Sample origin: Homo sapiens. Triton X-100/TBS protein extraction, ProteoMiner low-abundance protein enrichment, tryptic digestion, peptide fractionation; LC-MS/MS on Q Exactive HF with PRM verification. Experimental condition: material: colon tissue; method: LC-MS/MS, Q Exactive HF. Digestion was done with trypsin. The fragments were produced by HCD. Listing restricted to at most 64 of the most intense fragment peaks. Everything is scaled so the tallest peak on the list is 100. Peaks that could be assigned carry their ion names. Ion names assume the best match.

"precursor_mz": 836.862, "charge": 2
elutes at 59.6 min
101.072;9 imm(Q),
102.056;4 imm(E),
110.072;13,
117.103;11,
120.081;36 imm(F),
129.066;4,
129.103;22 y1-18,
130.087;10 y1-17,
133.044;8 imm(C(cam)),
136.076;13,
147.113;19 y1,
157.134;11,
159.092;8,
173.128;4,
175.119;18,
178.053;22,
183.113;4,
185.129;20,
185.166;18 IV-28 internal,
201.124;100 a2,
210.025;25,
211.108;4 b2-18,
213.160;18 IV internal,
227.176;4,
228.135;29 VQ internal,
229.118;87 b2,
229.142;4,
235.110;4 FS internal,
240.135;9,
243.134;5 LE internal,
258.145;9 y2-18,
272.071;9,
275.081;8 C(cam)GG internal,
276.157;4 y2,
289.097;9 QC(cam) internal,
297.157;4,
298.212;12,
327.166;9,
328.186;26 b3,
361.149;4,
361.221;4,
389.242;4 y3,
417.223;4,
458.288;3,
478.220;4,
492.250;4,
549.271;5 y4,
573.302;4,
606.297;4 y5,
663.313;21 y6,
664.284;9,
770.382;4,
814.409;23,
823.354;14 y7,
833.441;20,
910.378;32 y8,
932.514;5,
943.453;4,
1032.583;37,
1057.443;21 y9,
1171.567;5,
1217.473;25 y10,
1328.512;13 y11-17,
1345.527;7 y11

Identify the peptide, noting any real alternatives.
DIVQC(cam)FSC(cam)GGC(cam)LEK (very high, 99%)

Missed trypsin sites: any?
Zero.